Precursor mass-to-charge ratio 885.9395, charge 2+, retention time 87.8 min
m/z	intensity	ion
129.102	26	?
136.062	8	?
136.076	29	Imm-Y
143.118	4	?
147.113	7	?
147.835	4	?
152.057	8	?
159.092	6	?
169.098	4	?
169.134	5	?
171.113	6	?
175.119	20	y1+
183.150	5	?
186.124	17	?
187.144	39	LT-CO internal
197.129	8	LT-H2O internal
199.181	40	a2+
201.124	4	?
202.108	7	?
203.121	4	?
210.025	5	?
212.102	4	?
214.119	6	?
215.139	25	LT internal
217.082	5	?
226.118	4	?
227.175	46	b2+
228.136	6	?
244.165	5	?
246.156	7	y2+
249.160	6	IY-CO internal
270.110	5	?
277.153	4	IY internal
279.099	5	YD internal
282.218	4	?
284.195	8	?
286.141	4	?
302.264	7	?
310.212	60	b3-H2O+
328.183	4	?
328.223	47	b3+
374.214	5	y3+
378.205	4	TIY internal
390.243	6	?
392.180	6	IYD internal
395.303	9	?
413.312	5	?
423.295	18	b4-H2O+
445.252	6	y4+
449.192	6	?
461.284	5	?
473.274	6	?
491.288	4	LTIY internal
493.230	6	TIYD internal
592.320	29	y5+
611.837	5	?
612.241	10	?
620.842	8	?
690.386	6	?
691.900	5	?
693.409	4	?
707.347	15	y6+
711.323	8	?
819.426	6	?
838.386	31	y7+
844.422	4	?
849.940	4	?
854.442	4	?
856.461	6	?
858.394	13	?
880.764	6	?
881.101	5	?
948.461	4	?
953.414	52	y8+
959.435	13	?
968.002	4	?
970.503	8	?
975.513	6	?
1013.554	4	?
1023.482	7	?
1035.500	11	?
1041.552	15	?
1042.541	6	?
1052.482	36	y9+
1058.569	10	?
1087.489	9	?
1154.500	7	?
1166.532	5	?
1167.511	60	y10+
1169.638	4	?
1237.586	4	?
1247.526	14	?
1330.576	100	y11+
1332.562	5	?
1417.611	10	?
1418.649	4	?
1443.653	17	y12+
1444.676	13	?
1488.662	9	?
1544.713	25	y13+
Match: ILTIYDVDMDFAQAR
Match probability: 99%
Close rivals: none in contention
Mods: none
Elemental formula: C79H123N19O25S
Theoretical neutral mass: 1769.8658 Da
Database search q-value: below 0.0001
From protein: NADH dehydrogenase (Ubiquinone) (NDA, D7FPR2)
Observed mass: 1769.864 Da

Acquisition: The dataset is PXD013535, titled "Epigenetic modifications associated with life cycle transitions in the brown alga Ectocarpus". Sample organism: Ectocarpus siliculosus. Sample details: strain: Ec32; material: histones from isolated nuclei; extract: acid-extracted histones, SDS-PAGE gel band, protease digest. Proteolytic enzyme: trypsin. Acquisition details: instrument Q Exactive HF-X, fragmentation HCD.